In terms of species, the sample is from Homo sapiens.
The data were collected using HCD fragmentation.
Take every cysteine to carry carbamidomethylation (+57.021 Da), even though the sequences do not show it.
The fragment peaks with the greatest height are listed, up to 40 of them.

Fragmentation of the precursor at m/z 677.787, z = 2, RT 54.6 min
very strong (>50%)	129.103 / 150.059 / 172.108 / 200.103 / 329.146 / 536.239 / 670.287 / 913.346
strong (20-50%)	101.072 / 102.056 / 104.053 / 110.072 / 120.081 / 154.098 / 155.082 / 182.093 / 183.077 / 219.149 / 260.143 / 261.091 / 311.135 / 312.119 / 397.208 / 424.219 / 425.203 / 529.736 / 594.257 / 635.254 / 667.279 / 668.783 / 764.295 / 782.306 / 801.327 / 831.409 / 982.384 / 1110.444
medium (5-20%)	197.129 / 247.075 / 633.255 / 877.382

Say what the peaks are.
y(1) +M: 150.059
y(4) +KEE: 536.239
y(5) +M: 667.279
y(6) +D: 782.306
y(7) +M: 913.346
b(2) +QA: 200.103
b(3) +E: 329.146
y(2)-H2O: 261.091
y(6)-H2O: 764.295
b(2)-H2O: 182.093
b(2)-NH3: 183.077
b(3)-H2O: 311.135
b(3)-NH3: 312.119
b(4)-H2O: 424.219
b(4)-NH3: 425.203
b(6)-H2O: 670.287
b(7)-H2O: 801.327
b(9)-H2O++: 529.736
b(10)-H2O++: 594.257
a(1): 101.072
a(2): 172.108
precursor-H2O++: 668.783
internal MD: 247.075
internal MK: 260.143
immonium E: 102.056
immonium M: 104.053

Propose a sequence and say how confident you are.
1. QAEIMDMKEEM (0.99)

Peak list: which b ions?
b2 and b3.

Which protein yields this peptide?
Charged multivesicular body protein 2a (CHMP2A, O43633), residues 132 to 142.

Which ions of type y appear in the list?
y1, y4, y5, y6 and y7.

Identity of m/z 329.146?
m/z 329.146, ion b(3), the first 3 residues (QAE), charge 1+.